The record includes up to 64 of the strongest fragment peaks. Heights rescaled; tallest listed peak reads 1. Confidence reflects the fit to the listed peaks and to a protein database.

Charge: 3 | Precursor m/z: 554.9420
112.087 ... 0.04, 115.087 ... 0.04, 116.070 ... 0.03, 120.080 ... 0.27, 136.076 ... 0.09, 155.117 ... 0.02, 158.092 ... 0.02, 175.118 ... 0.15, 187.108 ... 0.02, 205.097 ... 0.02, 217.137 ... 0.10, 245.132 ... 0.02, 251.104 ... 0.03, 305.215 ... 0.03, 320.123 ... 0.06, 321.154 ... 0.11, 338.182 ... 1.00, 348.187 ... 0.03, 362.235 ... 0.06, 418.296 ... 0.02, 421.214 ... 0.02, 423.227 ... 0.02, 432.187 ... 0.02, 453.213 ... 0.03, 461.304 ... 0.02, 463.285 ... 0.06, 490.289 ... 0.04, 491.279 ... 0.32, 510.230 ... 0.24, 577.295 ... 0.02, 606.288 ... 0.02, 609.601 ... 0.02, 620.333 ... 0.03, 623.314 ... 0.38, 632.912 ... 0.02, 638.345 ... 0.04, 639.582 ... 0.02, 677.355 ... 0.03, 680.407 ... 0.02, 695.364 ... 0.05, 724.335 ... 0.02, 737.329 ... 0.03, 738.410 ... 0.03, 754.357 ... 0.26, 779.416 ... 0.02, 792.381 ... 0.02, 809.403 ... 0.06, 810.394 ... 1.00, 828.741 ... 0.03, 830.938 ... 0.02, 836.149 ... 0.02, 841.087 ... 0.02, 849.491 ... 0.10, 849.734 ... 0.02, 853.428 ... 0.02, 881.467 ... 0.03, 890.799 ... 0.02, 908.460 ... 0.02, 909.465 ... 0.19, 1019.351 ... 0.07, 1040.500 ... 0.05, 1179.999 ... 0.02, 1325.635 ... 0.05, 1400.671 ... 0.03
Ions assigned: y(1) +R at 175.12, y(2) +Y at 338.18, y(3) +D at 453.21, y(4) +G at 510.23, y(5) +L at 623.31, y(6) +M at 754.36, y(7) +V at 853.43, b(1) +[+304.2071]-G at 362.24, b(2) +E at 491.28, b(3) +F at 638.35, b(4) +G at 695.36, b(5) +D at 810.39, b(6) +V at 909.47, b(7) +M at 1040.50, b(10) +LGD at 1325.64, y(1)-17 at 158.09, y(2)-17 at 321.15, y(5)-17 at 606.29, y(6)-17 at 737.33, b(3)-18 at 620.33, b(4)-18 at 677.36, b(5)-18 at 792.38, a(2) at 463.29, a(6) at 881.47, int(FG) at 205.10, int(ML-28) at 217.14, int(ML) at 245.13, int(FGD) at 320.12, immonium R-17 at 112.09, immonium F at 120.08, immonium Y at 136.08, intact tag at 305.22
Proposed peptide: [+304.2071]-GEFGDVMLGDYR
Probability correct: 99%
Close rivals: n/a
Modified residues: a TMTpro tag on the N-terminus
Calculated monoisotopic mass: 1661.8044 Da
Mass error: -0.1 ppm
Source protein: Tyrosine-protein kinase CSK (CSK, P41240)
Residues: 204-215
Order not shown by the fragments: none

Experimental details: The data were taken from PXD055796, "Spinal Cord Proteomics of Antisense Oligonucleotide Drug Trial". The biological source of the sample is Homo sapiens. Recorded for this sample: run type: fraction series; material: spinal cord tissue; extract: high-pH reversed-phase peptide fraction; fraction: 60. Proteins were cut into peptides with trypsin. The instrument in this experiment was Orbitrap Astral; ions were fragmented by HCD.